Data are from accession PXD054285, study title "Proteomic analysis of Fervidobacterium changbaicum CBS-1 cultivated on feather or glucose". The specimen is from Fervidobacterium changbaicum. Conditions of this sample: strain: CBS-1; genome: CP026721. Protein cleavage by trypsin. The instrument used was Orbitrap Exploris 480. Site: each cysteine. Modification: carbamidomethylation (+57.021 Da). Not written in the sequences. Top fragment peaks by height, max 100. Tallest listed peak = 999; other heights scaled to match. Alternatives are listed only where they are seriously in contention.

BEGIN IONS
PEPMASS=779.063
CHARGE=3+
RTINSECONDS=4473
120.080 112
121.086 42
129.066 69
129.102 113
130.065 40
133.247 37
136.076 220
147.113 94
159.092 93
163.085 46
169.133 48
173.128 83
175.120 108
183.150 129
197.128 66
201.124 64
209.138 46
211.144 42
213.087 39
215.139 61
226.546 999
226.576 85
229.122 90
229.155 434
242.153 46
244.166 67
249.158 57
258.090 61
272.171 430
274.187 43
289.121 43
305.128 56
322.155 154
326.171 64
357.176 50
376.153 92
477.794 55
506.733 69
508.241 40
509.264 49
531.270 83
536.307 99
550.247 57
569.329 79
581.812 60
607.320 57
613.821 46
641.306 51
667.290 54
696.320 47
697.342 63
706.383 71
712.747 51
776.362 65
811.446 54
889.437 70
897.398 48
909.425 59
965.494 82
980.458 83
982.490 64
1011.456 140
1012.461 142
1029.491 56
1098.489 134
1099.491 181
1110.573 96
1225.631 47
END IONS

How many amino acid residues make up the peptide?
21 amino acid residues.

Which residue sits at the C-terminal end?
Lysine, K.

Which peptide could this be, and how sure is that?
AGIDIHVFEQPVAM(ox)HDIEGLK
Certainty: 99%

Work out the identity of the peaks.
y1 (147.11) | y7 (811.45) | y9 (1029.49) | y11 (1225.63) | b2 (129.07) | b3 (242.15) | b4 (357.18) | b6 (607.32) | b7 (706.38) | b9 (982.49) | b10 (1110.57) | y1-H2O (129.10) | y9-NH3 (1012.46) | y9-NH3++ (506.73) | Imm-F (120.08)

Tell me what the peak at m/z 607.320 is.
Ion b6 is the peak at m/z 607.320: the first 6 residues (AGIDIH), charge 1+.

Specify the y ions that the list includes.
y1, y7, y9 and y11.

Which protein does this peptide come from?
Dipeptide epimerase (CBS1_07575, A0ABX5QT33), residues 208 to 228.